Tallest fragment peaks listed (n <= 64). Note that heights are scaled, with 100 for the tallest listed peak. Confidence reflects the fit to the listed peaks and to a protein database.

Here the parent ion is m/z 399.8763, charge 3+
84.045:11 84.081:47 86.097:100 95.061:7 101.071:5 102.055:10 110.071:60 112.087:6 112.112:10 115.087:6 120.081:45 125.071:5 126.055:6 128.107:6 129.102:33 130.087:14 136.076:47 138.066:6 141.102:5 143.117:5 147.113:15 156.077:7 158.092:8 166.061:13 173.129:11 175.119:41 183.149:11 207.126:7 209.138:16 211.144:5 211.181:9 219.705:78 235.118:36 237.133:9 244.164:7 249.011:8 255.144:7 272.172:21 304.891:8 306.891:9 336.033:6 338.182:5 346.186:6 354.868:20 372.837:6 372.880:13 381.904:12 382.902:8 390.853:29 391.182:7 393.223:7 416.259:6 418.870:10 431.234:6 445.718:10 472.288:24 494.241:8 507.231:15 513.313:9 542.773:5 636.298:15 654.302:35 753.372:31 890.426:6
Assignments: 86.097 -> L/I immonium; 110.071 -> H immonium; 120.081 -> F immonium; 175.119 -> y1; 654.302 -> y5; 753.372 -> y6; 507.231 -> y4; 636.298 -> y5-H2O; 183.149 -> a2; 445.718 -> y7++; 494.241 -> y8++; 158.092 -> y1-NH3; 890.426 -> y7; 112.087 -> R-NH3 immonium; 542.773 -> y9++; 211.144 -> b2
Peptide candidates:
1) LPPHVFTC[Carbamidomethyl]AR	confident, 99%
Share of listed intensity explained: 38%
Observed mass: 1196.607 Da
Stretches of unproven order: T7-A9

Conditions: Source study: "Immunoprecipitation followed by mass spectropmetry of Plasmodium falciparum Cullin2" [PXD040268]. Organism of origin: Plasmodium falciparum 3D7. Conditions of this sample: material: asexual blood-stage parasites (saponin-isolated); extract: anti-HA immunoprecipitate. Proteins were proteolysed with trypsin. Fragmentation was carried out by HCD, with Q Exactive HF as the instrument.